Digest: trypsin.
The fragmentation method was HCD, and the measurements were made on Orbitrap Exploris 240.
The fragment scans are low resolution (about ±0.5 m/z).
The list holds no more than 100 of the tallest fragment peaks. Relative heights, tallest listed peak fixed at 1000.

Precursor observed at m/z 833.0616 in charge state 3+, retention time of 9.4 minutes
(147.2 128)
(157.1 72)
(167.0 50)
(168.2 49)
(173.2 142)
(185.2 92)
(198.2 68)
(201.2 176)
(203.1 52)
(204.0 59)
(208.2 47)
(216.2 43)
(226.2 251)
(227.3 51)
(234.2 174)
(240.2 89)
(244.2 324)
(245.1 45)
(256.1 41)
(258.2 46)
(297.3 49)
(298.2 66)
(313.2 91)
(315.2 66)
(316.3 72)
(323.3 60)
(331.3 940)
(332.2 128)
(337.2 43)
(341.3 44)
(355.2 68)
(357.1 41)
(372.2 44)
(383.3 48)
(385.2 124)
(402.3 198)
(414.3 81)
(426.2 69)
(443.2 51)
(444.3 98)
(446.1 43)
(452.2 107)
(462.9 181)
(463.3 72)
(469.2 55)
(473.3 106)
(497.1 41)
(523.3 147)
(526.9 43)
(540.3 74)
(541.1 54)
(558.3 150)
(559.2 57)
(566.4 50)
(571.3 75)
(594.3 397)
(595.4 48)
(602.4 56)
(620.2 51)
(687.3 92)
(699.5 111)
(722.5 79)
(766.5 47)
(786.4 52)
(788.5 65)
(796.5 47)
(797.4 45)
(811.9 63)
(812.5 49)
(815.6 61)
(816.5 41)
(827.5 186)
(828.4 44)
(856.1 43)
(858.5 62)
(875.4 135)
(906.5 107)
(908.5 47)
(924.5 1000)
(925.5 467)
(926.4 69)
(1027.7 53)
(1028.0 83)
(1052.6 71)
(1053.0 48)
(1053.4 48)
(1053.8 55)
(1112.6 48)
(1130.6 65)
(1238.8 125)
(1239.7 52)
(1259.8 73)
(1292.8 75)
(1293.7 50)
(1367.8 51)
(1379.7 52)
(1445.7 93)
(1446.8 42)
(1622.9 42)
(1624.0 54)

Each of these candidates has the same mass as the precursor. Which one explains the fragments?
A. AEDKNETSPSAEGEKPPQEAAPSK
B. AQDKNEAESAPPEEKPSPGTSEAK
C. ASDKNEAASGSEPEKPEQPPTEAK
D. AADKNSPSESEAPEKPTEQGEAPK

A (AEDKNETSPSAEGEKPPQEAAPSK). Looking at matched b and y ions, we get 28 for A, 12 for B, 10 for C and 8 for D.

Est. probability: 99%
Matched peaks:
147.2 → y1
234.2 → y2
331.3 → y3
402.3 → y4
473.3 → y5
602.4 → y6
827.5 → y8
414.3 → y8^2
924.5 → y9
462.9 → y9^2
1052.6 → y10
526.9 → y10^2
1238.8 → y12
1367.8 → y13
1622.9 → y16
811.9 → y16^2
1027.7 → y20^2
201.2 → b2
316.3 → b3
444.3 → b4
558.3 → b5
687.3 → b6
788.5 → b7
875.4 → b8
1130.6 → b11
1259.8 → b12
1445.7 → b14
699.5 → b20^3
313.2 → y3-H2O
298.2 → b3-H2O
426.2 → b4-H2O
540.3 → b5-H2O
858.5 → b8-NH3
1112.6 → b11-H2O
173.2 → a2
559.2 → b5+i
828.4 → y8+i
925.5 → y9+i
1239.7 → y12+i
1446.8 → b14+i